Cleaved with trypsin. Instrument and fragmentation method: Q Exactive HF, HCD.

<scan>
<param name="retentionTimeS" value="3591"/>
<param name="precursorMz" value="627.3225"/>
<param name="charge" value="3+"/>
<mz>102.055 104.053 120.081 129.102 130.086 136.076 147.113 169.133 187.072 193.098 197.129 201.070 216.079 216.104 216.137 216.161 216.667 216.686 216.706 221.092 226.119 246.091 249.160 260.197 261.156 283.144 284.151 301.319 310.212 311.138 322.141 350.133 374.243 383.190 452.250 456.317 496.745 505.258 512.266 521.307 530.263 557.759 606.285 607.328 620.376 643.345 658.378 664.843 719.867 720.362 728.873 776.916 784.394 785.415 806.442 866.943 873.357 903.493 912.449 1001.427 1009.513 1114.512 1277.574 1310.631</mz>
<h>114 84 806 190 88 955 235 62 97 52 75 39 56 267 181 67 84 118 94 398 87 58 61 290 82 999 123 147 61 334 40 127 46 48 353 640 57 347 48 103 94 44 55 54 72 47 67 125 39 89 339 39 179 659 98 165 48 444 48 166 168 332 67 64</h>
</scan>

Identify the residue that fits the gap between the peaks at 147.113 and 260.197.
A gap of 113.084 fits leucine or isoleucine (L/I), residue mass 113.084.

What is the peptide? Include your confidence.
1. FYLQDRSPSQSDPVLK (prob. 0.99)

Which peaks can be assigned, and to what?
F immonium at 120.081; y1-18 at 129.102; y1-17 at 130.086; Y immonium at 136.076; y1 at 147.113; internal PV-28 at 169.133; internal PV at 197.129; y2 at 260.197; a2 at 283.144; internal PVL at 310.212; b2 at 311.138; y4 at 456.317; y11^2+ at 607.328; y6 at 658.378; y12^2+ at 664.843; y13-18^2+ at 719.867; y13-17^2+ at 720.362; y13^2+ at 728.873; y14^2+ at 785.415; y15^2+ at 866.943

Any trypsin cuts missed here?
Missed cleavages: 1; C-terminal to R6.

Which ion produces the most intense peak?
Assignment for m/z 283.144: a2, i.e. the first 2 residues (FY), charge 1+, minus CO.

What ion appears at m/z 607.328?
The peak at m/z 607.328 belongs to y11^2+, i.e. the last 11 residues (RSPSQSDPVLK), charge 2+.